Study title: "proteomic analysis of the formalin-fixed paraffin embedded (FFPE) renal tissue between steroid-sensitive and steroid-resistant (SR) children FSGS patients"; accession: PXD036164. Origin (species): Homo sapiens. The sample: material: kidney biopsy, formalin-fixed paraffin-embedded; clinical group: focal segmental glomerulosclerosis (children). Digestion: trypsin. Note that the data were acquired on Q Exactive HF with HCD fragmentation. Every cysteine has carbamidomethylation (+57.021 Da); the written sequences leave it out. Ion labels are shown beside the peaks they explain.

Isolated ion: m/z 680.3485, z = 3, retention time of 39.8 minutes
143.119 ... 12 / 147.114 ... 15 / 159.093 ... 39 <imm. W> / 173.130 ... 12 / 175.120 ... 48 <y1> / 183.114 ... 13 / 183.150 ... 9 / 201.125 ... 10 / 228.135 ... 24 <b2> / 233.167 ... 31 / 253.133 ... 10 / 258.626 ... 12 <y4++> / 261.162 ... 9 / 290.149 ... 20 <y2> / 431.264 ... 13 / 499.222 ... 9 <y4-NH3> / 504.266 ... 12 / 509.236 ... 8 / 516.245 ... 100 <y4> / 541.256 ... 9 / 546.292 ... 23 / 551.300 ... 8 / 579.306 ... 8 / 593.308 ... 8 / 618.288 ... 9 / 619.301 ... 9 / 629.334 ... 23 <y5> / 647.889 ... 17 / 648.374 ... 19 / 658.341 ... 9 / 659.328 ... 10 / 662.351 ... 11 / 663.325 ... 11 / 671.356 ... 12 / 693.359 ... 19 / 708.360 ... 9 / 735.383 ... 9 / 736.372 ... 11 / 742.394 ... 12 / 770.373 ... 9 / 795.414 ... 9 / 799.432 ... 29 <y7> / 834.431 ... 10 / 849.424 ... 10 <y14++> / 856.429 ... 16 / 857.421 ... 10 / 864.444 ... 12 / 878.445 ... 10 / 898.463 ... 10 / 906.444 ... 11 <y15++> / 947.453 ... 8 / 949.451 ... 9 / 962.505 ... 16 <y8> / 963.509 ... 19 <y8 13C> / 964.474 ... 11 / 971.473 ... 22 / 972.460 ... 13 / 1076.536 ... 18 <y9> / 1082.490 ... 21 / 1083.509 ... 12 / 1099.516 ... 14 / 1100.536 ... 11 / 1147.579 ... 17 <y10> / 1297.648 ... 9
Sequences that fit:
1. INNWLNHANYGLIPEDR (confident)
PTMs: none; Elemental formula: C91H135N27O27; Error: +10.6 ppm; Share of listed intensity explained: 40%; Bonds covered: 10 of 16; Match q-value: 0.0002; Neutral mass: 2038.024 Da; Order not fixed by the main ion series: I1-N2, W4-H7, G11-L12, P14-E15
Likely also present: FLQDYFDGNLK (2+, m/z 680.34): 147.114 is y1, 261.162 is b2, 431.264 is y4, 546.292 is y5, 693.359 is y6, 856.429 is y7, 1099.516 is y9